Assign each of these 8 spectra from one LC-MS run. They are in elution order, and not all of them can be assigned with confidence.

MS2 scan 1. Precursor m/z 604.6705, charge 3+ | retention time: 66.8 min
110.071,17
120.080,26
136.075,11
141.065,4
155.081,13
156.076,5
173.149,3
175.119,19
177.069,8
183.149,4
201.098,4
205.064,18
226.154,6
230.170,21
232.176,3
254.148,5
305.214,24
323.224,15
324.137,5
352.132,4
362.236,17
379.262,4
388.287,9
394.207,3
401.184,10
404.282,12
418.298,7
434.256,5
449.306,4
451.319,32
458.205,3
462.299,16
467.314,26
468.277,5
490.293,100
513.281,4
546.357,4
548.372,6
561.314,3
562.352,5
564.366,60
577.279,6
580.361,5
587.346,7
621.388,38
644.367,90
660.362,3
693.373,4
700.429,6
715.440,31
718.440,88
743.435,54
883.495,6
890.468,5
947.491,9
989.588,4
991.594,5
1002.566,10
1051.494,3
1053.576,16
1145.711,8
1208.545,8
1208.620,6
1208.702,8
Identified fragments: 120.080 imm F | 155.081 int. PG | 177.069 int. M[Oxidation]G-CO | 205.064 int. M[Oxidation]G | 254.148 int. PGV | 305.214 tag ion | 352.132 int. M[Oxidation]GF | 362.236 b1 | 401.184 int. PGVM[Oxidation] | 451.319 y1 | 458.205 int. PGVM[Oxidation]G | 462.299 a2 | 490.293 b2 | 546.357 y2-H2O | 564.366 y2 | 587.346 b3 | 621.388 y3 | 644.367 b4 | 700.429 y4-H2O | 715.440 a5 | 718.440 y4 | 743.435 b5 | 883.495 b7-CH4SO | 890.468 b6 | 947.491 b7 | 1208.620 y9-NH3
Top hit: [TMTpro]-GQPGVM[Oxidation]GFPGP[Oxidation]K[TMTpro] - moderate, 75% / something else - very low, 25%

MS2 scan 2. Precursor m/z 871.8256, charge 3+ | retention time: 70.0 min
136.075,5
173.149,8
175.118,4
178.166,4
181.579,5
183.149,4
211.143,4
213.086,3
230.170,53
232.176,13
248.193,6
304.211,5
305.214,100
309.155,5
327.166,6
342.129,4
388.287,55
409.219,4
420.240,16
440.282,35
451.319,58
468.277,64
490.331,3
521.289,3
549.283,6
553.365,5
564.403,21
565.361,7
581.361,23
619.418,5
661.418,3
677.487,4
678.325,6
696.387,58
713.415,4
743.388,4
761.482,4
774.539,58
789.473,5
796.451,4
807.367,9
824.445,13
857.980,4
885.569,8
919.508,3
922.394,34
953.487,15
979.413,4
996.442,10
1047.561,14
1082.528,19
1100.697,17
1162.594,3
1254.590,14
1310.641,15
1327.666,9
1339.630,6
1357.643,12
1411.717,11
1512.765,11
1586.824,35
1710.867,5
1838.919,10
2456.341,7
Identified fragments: 305.214 tag ion | 309.155 int. PTQ-H2O | 327.166 int. PTQ | 420.240 b1 | 451.319 y1 | 521.289 a2 | 549.283 b2 | 564.403 y2 | 677.487 y3 | 678.325 b3 | 774.539 y4 | 807.367 b4 | 885.569 y5-NH3 | 922.394 b5 | 979.413 b6 | 1100.697 y7 | 1411.717 b7 | 1512.765 b8 | 1710.867 b10 | 1838.919 b11
Top hit: [TMTpro]-DEEEDGK[TMTpro]TPTQPLLK[TMTpro] picked at isotope +1 - very high, 99%
Bond coverage: 13 of 14
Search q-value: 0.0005
Protein's organism: Mus musculus

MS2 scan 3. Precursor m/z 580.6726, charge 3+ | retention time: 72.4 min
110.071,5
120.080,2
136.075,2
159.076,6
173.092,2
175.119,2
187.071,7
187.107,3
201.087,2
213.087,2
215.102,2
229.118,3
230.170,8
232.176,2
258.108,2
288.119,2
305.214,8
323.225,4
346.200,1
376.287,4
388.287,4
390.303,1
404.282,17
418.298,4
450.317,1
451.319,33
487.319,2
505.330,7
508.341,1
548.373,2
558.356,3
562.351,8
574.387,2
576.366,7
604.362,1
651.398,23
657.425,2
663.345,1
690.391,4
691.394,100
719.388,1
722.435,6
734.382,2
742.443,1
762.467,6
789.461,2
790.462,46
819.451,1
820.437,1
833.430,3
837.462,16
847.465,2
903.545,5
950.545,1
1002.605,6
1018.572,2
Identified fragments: 159.076 int. AD-CO | 173.092 int. TA | 187.071 int. AD | 187.107 int. DV-CO | 201.087 int. AE | 215.102 int. DV | 229.118 int. IN[Deamidated] | 258.108 int. N[Deamidated]AA | 288.119 int. TAD | 305.214 tag ion | 376.287 a1 | 404.282 b1 | 451.319 y1 | 487.319 b2-H2O | 505.330 b2 | 548.373 a3 | 558.356 b3-H2O | 562.351 y2-H2O | 576.366 b3 | 651.398 y3 | 691.394 b4 | 722.435 y4 | 762.467 a5 | 790.462 b5 | 819.451 y5-H2O | 820.437 y5-NH3 | 837.462 y5 | 903.545 b6 | 950.545 y6 | 1018.572 b7
Top hit: [TMTpro]-VTADVIN[Deamidated]AAEK[TMTpro] - very high, 99%
Error: -0.1 ppm
Bond coverage: 9 of 10
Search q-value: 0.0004
Protein's organism: Mus musculus

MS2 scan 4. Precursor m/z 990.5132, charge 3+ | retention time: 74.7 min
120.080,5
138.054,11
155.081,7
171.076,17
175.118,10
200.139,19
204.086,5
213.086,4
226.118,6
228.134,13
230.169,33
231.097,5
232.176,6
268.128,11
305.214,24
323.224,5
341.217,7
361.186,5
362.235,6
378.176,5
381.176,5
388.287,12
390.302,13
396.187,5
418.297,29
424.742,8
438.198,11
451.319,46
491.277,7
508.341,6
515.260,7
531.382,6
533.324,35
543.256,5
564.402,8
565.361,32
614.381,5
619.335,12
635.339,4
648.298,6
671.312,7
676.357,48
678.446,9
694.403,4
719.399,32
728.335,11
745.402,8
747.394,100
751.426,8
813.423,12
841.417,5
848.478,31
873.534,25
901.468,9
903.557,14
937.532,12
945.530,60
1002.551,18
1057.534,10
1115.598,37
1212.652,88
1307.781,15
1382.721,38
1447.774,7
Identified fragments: 120.080 imm F | 155.081 int. PG | 171.076 int. P[Oxidation]G | 226.118 int. GAP | 268.128 int. P[Oxidation]GP | 305.214 tag ion | 362.235 b1 | 381.176 int. P[Oxidation]GPP[Oxidation] | 396.187 int. PGPSG | 424.742 y6^2+ | 438.198 int. P[Oxidation]GPP[Oxidation]G | 451.319 y1 | 491.277 b2 | 508.341 y2 | 543.256 int. PGPSGF | 565.361 y3 | 619.335 b3 | 635.339 y11^2+ | 676.357 b4 | 694.403 y4 | 719.399 a5 | 747.394 b5 | 751.426 y5 | 848.478 y6 | 901.468 b7 | 945.530 y7 | 1002.551 y8 | 1115.598 y9 | 1212.652 y10 | 1382.721 y12
Top hit: [TMTpro]-GEQGAPGPSGFQGLP[Oxidation]GPP[Oxidation]GPPGEGGK[TMTpro] - moderate, 75% / something else - very low, 25%

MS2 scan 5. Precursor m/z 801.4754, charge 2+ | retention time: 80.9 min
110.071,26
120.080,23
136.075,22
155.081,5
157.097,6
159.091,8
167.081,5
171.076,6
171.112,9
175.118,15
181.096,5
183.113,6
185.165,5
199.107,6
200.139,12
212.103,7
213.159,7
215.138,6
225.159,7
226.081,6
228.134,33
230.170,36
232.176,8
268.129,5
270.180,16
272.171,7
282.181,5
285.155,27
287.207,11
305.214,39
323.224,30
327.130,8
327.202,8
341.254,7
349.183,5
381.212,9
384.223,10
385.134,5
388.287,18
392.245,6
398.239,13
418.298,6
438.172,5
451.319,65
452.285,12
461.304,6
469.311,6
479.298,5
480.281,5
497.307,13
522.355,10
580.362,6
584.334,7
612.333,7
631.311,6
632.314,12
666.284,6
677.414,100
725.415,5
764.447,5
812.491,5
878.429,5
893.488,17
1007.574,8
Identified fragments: 171.112 b2 | 270.180 b3 | 285.155 int. GVQ | 305.214 tag ion | 327.202 int. VQV | 381.212 b4-NH3 | 384.223 int. GVQV | 398.239 b4 | 451.319 y1 | 469.311 a5 | 479.298 b5-H2O | 480.281 b5-NH3 | 497.307 b5 | 580.362 y2 | 677.414 y3 | 893.488 y5
Top hit: LGVQVVITDPEK[TMTpro] - very high, 99%
Error: +0.1 ppm
Bond coverage: 8 of 11
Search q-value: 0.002
Protein's organism: Mus musculus

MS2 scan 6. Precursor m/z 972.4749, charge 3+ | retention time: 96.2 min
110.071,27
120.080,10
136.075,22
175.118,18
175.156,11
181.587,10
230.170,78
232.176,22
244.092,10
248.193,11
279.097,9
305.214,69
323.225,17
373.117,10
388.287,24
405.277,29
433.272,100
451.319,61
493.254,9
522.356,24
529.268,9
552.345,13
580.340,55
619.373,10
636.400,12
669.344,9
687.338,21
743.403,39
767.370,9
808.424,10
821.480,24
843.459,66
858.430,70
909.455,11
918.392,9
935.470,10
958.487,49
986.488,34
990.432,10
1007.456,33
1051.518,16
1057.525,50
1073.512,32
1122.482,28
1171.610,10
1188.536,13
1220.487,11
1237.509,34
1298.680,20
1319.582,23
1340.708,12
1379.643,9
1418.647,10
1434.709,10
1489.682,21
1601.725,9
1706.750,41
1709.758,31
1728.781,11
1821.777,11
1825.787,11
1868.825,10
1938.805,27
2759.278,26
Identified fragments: 120.080 imm F | 136.075 imm Y | 244.092 int. DQ | 279.097 int. YD | 305.214 tag ion | 405.277 a1 | 433.272 b1 | 451.319 y1 | 522.356 y2 | 552.345 a2 | 580.340 b2 | 619.373 y3-NH3 | 636.400 y3 | 743.403 b3 | 821.480 y5 | 858.430 b4 | 958.487 y6 | 986.488 b5 | 1057.525 b6 | 1073.512 y7 | 1188.536 y8 | 1319.582 y9 | 1418.647 y10 | 1489.682 y11 | 1728.781 y13-NH3
Top hit: [TMTpro]-QFYDQALQQAVMDDDANNAK[TMTpro] with a sodium ion in place of a proton (+21.982 Da) (unlocalised) - high, 90%
Protein's organism: Mus musculus

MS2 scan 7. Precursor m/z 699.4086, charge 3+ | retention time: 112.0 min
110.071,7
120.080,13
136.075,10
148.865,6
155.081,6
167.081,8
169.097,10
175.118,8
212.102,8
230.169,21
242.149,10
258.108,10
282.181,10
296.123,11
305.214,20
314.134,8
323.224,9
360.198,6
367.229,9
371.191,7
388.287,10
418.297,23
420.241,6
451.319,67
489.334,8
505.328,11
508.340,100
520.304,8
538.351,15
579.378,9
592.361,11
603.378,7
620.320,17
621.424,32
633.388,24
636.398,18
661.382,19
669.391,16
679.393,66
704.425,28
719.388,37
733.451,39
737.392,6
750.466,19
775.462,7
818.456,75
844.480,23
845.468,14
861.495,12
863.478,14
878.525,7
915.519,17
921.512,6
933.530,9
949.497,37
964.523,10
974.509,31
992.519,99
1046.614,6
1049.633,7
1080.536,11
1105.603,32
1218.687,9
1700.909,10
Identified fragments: 242.149 int. LQ | 258.108 int. QE | 296.123 int. PSE-H2O | 305.214 tag ion | 314.134 int. PSE | 371.191 int. LQE | 418.297 b1 | 451.319 y1 | 505.328 b2 | 508.340 y2 | 592.361 b3 | 621.424 y3 | 661.382 b4-H2O | 679.393 b4 | 750.466 y4 | 845.468 b6-H2O | 861.495 y5-NH3 | 863.478 b6 | 878.525 y5 | 964.523 a7 | 974.509 b7-H2O | 992.519 b7 | 1105.603 b8 | 1218.687 b9
Top hit: [TMTpro]-LSSSPSEILQELGK[TMTpro] - very high, 99%
Error: +0.9 ppm
Bond coverage: 12 of 13
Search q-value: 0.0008
Protein's organism: Mus musculus
Termini: one end was not made by the enzyme

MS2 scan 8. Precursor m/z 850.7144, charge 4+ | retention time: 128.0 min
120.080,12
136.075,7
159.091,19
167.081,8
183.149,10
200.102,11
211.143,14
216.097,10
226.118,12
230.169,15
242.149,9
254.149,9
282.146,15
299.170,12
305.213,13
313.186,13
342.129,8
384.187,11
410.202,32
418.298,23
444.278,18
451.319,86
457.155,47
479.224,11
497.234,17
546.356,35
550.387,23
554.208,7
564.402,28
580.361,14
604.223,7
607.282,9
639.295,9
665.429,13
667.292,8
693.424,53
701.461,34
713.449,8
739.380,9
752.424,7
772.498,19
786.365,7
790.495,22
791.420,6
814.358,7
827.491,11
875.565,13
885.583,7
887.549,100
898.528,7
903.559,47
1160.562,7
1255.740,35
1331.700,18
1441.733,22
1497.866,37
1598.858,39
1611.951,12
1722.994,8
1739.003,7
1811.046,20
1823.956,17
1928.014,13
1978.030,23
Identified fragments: 120.080 imm F | 136.075 imm Y | 159.091 imm W | 305.213 tag ion | 384.187 int. PSAQ | 418.298 b1 | 451.319 y1 | 546.356 b2 | 550.387 y2 | 665.429 a3 | 693.424 b3 | 713.449 y3 | 827.491 y4 | 875.565 a5 | 898.528 y5 | 903.559 b5 | 1823.956 b13 | 1928.014 y14 | 1978.030 b15
Top hit: [TMTpro]-LQFPLPSAQWSLEPGIPQWANYVK[TMTpro] + a sodium ion in place of a proton (+21.982 Da) (site open) - high, 90%
Protein's organism: Mus musculus

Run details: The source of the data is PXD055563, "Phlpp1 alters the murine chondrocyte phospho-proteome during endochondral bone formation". The sample is from Mus musculus. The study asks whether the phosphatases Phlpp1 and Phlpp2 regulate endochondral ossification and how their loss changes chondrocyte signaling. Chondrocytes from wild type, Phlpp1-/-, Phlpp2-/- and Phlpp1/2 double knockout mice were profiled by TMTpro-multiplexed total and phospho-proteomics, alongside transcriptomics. Recorded for this sample: material: chondrocytes; extract: total protein (unenriched); fraction: 10. Digestion enzyme: trypsin. The mass spectrometer was Orbitrap Fusion Lumos.